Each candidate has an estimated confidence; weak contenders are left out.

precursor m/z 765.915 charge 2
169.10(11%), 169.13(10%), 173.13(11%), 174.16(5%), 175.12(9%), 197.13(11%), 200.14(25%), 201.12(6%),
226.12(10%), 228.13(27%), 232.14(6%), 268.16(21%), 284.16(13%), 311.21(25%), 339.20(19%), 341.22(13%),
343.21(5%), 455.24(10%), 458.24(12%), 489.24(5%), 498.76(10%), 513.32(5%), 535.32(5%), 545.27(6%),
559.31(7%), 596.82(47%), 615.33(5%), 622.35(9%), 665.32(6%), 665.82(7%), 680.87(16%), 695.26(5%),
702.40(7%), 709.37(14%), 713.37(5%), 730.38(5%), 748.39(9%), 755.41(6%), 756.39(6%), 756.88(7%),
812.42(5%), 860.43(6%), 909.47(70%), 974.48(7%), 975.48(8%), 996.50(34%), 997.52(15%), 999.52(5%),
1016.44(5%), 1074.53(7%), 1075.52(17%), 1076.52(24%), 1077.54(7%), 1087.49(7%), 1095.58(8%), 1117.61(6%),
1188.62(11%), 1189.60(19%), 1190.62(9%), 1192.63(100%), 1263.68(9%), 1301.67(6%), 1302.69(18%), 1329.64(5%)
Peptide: LGPAPVSPGPLSPEGR
ID confidence: 99%
Modified residues: none; Chemical formula: C68H111N19O21; Calculated monoisotopic mass: 1529.8202 Da; Bond coverage: 13 of 15; From protein: ADP-dependent glucokinase (Adpgk, G3HEJ5); Species: Cricetulus griseus; Residues whose order the peaks leave open: P10-L11, P13-E14
Identified fragments:
m/z 169.10: PA internal
m/z 169.13: PV-CO internal
m/z 173.13: LS-CO internal
m/z 175.12: y1
m/z 197.13: PV internal
m/z 201.12: LS internal
m/z 226.12: GPA internal
m/z 232.14: y2
m/z 268.16: b3
m/z 311.21: a4
m/z 339.20: b4
m/z 455.24: y9^2
m/z 458.24: y4
m/z 498.76: y10^2
m/z 535.32: b6
m/z 545.27: y5
m/z 596.82: y12^2
m/z 622.35: b7
m/z 680.87: y14^2
m/z 709.37: y15^2
m/z 755.41: y7
m/z 812.42: y8
m/z 909.47: y9
m/z 996.50: y10
m/z 1095.58: y11
m/z 1192.63: y12
m/z 1263.68: y13

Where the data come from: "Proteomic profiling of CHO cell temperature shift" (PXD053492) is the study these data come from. Taxon: Cricetulus griseus. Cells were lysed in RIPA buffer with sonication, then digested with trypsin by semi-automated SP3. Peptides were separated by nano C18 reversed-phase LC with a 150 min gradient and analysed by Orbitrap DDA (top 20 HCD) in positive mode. Recorded for this sample: strain: CHO-K1 (monoclonal antibody producing); material: cells; medium: SFM-II; treatment: temperature shift to 31 °C. enzyme=trypsin. Mass spectrometer: Orbitrap Eclipse. Fragmentation method: HCD.